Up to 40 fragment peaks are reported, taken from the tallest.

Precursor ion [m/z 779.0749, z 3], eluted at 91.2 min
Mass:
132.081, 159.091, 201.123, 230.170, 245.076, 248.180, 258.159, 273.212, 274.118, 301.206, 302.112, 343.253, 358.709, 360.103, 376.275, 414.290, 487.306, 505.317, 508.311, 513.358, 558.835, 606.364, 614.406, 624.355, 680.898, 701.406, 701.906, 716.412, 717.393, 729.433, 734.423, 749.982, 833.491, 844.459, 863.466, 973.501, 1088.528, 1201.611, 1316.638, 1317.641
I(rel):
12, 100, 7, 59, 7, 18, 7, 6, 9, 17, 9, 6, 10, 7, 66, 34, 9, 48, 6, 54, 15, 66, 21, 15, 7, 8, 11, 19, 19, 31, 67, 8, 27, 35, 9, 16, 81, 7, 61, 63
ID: [+229.1629]-ALVTDDEDIDWVQTEK[+229.1629] - 0.99
Theoretical neutral mass: 2334.1997 Da; Share of listed intensity explained: 89%; Cleavages seen: 15 of 15; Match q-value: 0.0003; Protein: Atypical protein kinase C (aPKC, A1Z9X0); Residues: 298-313; Measured neutral mass: 2334.203 Da; Order not shown by the fragments: none
Ion assignments: 159.091 is Imm-W | 201.123 is internal VT | 230.170 is tag ion | 245.076 is internal DE | 273.212 is a1 | 274.118 is internal DW-CO | 301.206 is b1 | 302.112 is internal DW | 358.709 is y4-H2O(2+) | 360.103 is internal DDE | 376.275 is y1 | 414.290 is b2 | 487.306 is y2-H2O | 505.317 is y2 | 513.358 is b3 | 606.364 is y3 | 614.406 is b4 | 716.412 is y4-H2O | 717.393 is y4-NH3 | 729.433 is b5 | 734.423 is y4 | 833.491 is y5 | 844.459 is b6 | 973.501 is b7 | 1088.528 is b8 | 1201.611 is b9 | 1316.638 is b10 | 1317.641 is b10 13C

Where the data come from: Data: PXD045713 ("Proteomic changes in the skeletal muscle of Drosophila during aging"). Origin (species): Drosophila melanogaster. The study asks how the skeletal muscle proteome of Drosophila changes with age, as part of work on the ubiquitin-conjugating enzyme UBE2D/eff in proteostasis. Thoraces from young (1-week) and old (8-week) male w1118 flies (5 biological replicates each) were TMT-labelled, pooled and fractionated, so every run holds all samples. Experimental condition: run type: fraction series; strain: w1118; material: thorax (skeletal muscle), male; mixed conditions: age 1 week and 8 weeks; fraction: 4. Protease for the digest: trypsin. The measurements used Orbitrap Fusion as the mass spectrometer and HCD for fragmentation.